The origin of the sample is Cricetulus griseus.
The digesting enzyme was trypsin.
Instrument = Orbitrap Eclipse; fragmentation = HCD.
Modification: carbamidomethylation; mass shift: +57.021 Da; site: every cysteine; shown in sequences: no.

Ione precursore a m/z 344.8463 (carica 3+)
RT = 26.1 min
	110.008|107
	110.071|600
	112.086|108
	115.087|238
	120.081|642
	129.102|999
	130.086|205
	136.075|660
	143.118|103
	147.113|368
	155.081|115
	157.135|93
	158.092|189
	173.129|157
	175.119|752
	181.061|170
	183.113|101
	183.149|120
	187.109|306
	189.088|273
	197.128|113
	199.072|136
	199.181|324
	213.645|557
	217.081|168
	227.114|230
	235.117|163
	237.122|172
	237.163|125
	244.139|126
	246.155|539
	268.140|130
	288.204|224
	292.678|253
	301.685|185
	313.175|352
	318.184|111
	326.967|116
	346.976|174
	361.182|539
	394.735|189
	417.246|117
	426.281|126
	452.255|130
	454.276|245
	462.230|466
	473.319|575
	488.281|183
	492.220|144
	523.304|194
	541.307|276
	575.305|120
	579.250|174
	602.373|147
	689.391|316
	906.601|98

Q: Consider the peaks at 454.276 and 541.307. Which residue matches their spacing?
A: For a gap of 87.031, the match is serine (S), with residue mass 87.032.

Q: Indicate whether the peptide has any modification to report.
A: No reportable modification.

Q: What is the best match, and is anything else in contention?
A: SRPLSMDAR [high]

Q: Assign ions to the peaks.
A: y1 (175.119); y2 (246.155); y3 (361.182); y4 (492.220); y5 (579.250); b2 (244.139); b4 (454.276); b5 (541.307); y1-NH3 (158.092); b2-NH3 (227.114); b5-H2O (523.304); a4 (426.281); imm(R-NH3) (112.086)

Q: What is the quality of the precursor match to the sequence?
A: Theoretical m/z 344.8467; mass error -1.1 ppm.